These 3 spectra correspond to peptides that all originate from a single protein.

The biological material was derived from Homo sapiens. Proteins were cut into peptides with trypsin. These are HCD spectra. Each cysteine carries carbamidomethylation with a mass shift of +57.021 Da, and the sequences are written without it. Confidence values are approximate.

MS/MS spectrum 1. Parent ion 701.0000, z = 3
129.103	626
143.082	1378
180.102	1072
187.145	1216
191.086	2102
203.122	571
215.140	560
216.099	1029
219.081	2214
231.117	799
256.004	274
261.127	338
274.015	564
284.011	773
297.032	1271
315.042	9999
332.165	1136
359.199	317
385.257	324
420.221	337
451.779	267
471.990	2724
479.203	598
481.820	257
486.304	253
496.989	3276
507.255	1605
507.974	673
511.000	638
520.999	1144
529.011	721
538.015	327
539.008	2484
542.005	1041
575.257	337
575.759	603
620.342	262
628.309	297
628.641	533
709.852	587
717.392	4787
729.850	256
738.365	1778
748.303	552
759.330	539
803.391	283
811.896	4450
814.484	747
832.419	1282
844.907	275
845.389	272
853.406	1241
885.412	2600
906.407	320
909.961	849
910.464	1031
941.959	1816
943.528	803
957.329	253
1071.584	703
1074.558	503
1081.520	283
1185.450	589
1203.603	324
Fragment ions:
m/z 420.221: y4+
m/z 507.255: y5+
m/z 620.342: y6+
m/z 717.392: y7+
m/z 359.199: y7++
m/z 832.419: y8+
m/z 1074.558: y10+
m/z 1203.603: y11+
m/z 709.852: y13++
m/z 738.365: y14++
m/z 811.896: y15++
m/z 885.412: y16++
m/z 941.959: y17++
m/z 628.309: y17+++
m/z 219.081: b2+
m/z 332.165: b3+
m/z 479.203: b4+
m/z 729.850: y14-NH3++
m/z 803.391: y15-NH3++
m/z 909.961: y17-CH4SO++
m/z 191.086: a2+
m/z 628.641: y17+++ isotope
m/z 910.464: y17-CH4SO++ isotope
Possible peptides:
1) SMIM(+15.99)FGSQENKDPLSASSR (very strong)

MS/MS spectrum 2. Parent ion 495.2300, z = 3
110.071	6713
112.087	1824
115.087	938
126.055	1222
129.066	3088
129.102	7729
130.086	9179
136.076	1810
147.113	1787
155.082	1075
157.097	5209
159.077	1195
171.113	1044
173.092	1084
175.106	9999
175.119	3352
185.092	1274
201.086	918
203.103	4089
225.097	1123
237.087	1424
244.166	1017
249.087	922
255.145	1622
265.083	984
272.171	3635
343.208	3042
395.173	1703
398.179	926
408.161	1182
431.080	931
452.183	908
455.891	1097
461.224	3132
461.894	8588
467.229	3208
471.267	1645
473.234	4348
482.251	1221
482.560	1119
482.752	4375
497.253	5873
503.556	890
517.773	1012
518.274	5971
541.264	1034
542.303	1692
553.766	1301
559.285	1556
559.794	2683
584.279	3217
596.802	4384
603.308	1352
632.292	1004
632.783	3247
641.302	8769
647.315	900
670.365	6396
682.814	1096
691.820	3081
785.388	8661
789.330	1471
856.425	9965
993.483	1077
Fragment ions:
m/z 175.119: y1+
m/z 272.171: y2+
m/z 343.208: y3+
m/z 471.267: y4+
m/z 542.303: y5+
m/z 670.365: y7+
m/z 785.388: y8+
m/z 856.425: y9+
m/z 993.483: y10+
m/z 497.253: y10++
m/z 584.279: y12++
m/z 641.302: y13++
m/z 691.820: y14++
m/z 203.103: b2+
m/z 255.145: y2-NH3+
m/z 632.292: y13-H2O++
m/z 632.783: y13-NH3++
m/z 682.814: y14-H2O++
m/z 185.092: b2-H2O+
m/z 175.106: a2+
m/z 129.066: int GA
m/z 225.097: int SH
m/z 110.071: H immonium
m/z 112.087: R-NH3 immonium
Possible peptides:
1) TTNSSHAN(+0.98)GAAQAPR (strong)

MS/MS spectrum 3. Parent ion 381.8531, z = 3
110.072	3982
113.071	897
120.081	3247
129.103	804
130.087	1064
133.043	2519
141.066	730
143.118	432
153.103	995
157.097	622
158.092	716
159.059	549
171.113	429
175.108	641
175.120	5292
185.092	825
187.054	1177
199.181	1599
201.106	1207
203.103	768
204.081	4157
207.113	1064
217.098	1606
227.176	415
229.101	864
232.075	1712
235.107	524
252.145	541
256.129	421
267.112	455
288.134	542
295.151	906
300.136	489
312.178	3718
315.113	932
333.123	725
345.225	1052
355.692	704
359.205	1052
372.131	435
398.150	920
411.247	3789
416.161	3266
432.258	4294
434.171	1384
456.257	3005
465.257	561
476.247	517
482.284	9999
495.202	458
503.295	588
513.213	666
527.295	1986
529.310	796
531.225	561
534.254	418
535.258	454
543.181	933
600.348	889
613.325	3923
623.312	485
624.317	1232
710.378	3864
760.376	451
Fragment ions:
m/z 175.120: y1+
m/z 312.178: y2+
m/z 411.247: y3+
m/z 482.284: y4+
m/z 613.325: y5+
m/z 710.378: y6+
m/z 355.692: y6++
m/z 232.075: b2+
m/z 333.123: b3+
m/z 434.171: b4+
m/z 531.225: b5+
m/z 158.092: y1-NH3+
m/z 295.151: y2-NH3+
m/z 465.257: y4-NH3+
m/z 315.113: b3-H2O+
m/z 416.161: b4-H2O+
m/z 513.213: b5-H2O+
m/z 133.043: a1+
m/z 204.081: a2+
m/z 143.118: int AV-CO
m/z 171.113: int AV
m/z 175.108: int TT-CO
m/z 185.092: int TT-H2O
m/z 201.106: int PM-CO
m/z 203.103: int TT
m/z 229.101: int PM
m/z 300.136: int PMA
m/z 110.072: H immonium
Possible peptides:
1) CATTPMAVHR (very strong)

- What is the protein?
  E3 ubiquitin-protein ligase UBR5 (UBR5, O95071).